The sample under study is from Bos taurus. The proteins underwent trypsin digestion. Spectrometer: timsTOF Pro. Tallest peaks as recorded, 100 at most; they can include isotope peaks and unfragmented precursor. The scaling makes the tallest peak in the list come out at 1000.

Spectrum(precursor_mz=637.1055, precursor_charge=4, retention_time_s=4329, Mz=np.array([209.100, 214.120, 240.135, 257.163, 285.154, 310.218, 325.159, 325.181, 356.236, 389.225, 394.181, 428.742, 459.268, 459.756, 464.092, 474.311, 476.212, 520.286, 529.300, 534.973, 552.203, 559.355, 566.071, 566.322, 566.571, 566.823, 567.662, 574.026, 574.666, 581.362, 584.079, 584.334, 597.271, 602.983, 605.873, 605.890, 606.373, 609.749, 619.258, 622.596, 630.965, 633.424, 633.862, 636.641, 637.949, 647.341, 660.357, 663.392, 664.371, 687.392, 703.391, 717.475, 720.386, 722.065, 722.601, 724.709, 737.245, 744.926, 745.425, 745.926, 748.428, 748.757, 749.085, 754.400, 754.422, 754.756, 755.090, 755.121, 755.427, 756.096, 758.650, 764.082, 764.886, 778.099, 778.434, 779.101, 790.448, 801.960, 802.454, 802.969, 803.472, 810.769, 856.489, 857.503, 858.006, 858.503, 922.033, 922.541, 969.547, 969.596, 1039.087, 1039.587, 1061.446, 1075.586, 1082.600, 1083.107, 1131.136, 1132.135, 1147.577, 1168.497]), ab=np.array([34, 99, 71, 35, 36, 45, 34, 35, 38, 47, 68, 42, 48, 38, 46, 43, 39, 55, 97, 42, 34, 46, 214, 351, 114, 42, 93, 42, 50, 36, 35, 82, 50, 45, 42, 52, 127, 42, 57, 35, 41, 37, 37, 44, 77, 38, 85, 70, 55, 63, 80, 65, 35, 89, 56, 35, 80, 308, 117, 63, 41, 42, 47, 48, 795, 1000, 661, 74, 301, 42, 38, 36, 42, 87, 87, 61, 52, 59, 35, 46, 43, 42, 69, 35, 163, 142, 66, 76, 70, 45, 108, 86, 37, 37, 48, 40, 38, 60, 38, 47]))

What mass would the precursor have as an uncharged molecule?
(m/z − 1.00728) × 4 = 2544.393 Da.

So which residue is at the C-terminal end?
Residue: arginine (R).

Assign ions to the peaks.
660.357 y5, 856.489 y7 +PV, 428.742 y7++, 605.873 y10++ +LKL, 663.392 y11++ +D, 744.926 y12++ +Y, 858.006 y14++ +LL, 922.033 y15++ +Q, 1039.087 y17++ +SF, 1082.600 y18++ +S, 722.065 y18+++, 1131.136 y19++ +P, 754.422 y19+++, 778.099 y20+++ +A, 214.120 b3 +AAA, 285.154 b4 +A, 257.163 y4-H2O++, 240.135 internal-AAP, 745.425 y12++ 13C, 745.926 y12++ 13C2, 754.756 y19+++ 13C, 755.090 y19+++ 13C2, 755.427 y19+++ 13C3, 778.434 y20+++ 13C, 858.503 y14++ 13C, 922.541 y15++ 13C, 1039.587 y17++ 13C, 1083.107 y18++ 13C

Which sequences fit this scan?
AAAAPSSFQLLYDLKLPVEDKIR
Reliability: 0.99
Alternative assignments: none

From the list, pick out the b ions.
b3 and b4.

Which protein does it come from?
C-1-tetrahydrofolate synthase, cytoplasmic (MTHFD1, A4FUD0), residues 805 to 827.